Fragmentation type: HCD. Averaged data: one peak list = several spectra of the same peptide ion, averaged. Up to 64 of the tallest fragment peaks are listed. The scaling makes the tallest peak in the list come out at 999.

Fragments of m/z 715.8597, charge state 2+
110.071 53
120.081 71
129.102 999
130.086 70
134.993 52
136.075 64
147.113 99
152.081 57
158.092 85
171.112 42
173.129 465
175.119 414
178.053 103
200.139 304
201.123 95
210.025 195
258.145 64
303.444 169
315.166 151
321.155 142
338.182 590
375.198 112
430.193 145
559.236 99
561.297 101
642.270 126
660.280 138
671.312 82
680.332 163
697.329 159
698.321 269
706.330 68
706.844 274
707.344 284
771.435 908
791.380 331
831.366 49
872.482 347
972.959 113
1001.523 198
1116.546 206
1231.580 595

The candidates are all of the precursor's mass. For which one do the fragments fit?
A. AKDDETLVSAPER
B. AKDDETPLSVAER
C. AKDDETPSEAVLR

Chosen: B (AKDDETPLSVAER).

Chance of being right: 0.99
Ions assigned:
m/z 158.092: y1-NH3
m/z 171.112: internal VA
m/z 173.129: internal LS-CO
m/z 175.119: y1
m/z 200.139: b2
m/z 201.123: internal LS
m/z 258.145: internal SVA
m/z 315.166: b3
m/z 375.198: y3
m/z 430.193: b4
m/z 559.236: b5
m/z 561.297: y5
m/z 642.270: b6-H2O
m/z 660.280: b6
m/z 680.332: y12++
m/z 707.344: precursor-NH3++
m/z 771.435: y7
m/z 872.482: y8
m/z 1001.523: y9
m/z 1116.546: y10
m/z 1231.580: y11